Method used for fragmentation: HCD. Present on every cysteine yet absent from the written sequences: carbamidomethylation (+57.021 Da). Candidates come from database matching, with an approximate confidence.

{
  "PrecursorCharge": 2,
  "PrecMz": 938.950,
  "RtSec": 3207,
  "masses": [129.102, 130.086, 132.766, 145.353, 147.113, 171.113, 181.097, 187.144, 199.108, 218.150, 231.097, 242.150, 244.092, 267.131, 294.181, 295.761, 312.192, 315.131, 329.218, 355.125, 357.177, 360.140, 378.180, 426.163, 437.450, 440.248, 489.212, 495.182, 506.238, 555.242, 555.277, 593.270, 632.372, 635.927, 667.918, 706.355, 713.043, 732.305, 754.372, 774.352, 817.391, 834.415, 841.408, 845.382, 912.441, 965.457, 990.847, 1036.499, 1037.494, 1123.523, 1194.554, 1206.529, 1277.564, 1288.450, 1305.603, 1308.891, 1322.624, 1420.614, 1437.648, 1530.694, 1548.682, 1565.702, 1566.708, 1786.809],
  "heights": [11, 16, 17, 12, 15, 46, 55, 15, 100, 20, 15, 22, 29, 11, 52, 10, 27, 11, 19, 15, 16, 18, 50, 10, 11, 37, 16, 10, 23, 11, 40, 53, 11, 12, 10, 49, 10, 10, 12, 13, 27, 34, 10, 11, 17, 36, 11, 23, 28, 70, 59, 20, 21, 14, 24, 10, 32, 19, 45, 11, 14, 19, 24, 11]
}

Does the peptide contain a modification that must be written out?
No.

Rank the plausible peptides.
PTIQDQASAMQLSQCAK - near certain

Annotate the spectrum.
y1: 147.113
y2: 218.150
y3: 378.180
y4: 506.238
y5: 593.270
y6: 706.355
y7: 834.415
y8: 965.457
y9: 1036.499
y10: 1123.523
y11: 1194.554
y12: 1322.624
y13: 1437.648
y14: 1565.702
b2: 199.108
b3: 312.192
b4: 440.248
b5: 555.277
b7: 754.372
b8: 841.408
b9: 912.441
y1-H2O: 129.102
y1-NH3: 130.086
y4-NH3: 489.212
y7-NH3: 817.391
y12-NH3: 1305.603
y13-NH3: 1420.614
y14-NH3: 1548.682
y14-H2O^2+: 774.352
b2-H2O: 181.097
b3-H2O: 294.181
a2: 171.113
int(IQ): 242.150
int(QD): 244.092
int(DQA): 315.131
int(IQD): 357.177
y9 M+1: 1037.494
y14 M+1: 1566.708

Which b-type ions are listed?
b2, b3, b4, b5, b7, b8 and b9.